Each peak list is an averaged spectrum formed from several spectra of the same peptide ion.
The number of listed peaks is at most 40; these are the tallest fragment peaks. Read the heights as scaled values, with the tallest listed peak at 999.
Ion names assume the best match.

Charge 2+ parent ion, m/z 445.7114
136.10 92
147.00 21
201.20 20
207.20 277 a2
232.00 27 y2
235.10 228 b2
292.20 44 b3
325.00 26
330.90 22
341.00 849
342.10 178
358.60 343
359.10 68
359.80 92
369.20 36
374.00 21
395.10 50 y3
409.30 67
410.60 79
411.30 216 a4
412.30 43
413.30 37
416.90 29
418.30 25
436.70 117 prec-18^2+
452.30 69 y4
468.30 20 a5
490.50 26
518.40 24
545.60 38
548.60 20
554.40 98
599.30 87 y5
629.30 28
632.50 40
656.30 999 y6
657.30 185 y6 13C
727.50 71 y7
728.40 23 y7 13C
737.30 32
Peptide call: YAGFGYGR (prob. 99%)
Calculated mass: 889.4083 Da; Backbone bonds with an ion: 6 of 7; From protein: TATA-binding protein-associated factor mot1 (mot1, O43065)

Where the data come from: Sample origin: Schizosaccharomyces pombe. Fragmentation by CID. Expect fragment mass errors of up to 0.5 m/z.